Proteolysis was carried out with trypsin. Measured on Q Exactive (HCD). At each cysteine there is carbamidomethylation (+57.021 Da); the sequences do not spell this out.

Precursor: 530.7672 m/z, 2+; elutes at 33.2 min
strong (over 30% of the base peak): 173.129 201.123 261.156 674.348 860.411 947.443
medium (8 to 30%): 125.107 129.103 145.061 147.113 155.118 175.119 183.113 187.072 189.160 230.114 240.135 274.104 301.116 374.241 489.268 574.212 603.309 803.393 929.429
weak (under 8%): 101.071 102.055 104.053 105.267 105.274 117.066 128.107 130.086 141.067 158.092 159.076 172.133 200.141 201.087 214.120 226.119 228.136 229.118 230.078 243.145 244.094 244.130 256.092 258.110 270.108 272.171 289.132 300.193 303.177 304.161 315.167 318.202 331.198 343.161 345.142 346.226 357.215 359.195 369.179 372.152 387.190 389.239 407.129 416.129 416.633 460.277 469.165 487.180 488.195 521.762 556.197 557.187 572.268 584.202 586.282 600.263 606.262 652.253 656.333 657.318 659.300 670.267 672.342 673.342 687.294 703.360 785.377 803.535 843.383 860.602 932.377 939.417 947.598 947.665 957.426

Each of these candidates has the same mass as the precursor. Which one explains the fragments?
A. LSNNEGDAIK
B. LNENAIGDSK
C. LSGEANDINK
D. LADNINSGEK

Which one? C, LSGEANDINK. How many b and y ions match? 5 for A, 3 for B, 13 for C and 3 for D.

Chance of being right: 99%
Ions assigned:
102.055	E immonium
117.066	internal SG-CO
129.103	y1-H2O
130.086	y1-NH3
145.061	internal SG
147.113	y1
159.076	internal GE-CO
173.129	a2
183.113	b2-H2O
187.072	internal GE
200.141	internal IN-CO
201.087	internal EA
201.123	b2
228.136	internal IN
229.118	internal DI
230.078	internal ND
240.135	b3-H2O
243.145	y2-H2O
244.130	y2-NH3
256.092	internal SGE-H2O
258.110	internal GEA
261.156	y2
274.104	internal SGE
301.116	internal AND
343.161	internal NDI
345.142	internal SGEA
357.215	y3-NH3
359.195	a4
369.179	b4-H2O
372.152	internal GEAN
374.241	y3
387.190	b4
489.268	y4
521.762	precursor-H2O²⁺
572.268	b6
586.282	y5-NH3
603.309	y5
656.333	y6-H2O
657.318	y6-NH3
659.300	a7
670.267	b7-NH3
674.348	y6
687.294	b7
785.377	y7-H2O
803.393	y7
843.383	y8-NH3
860.411	y8
929.429	y9-H2O
947.443	y9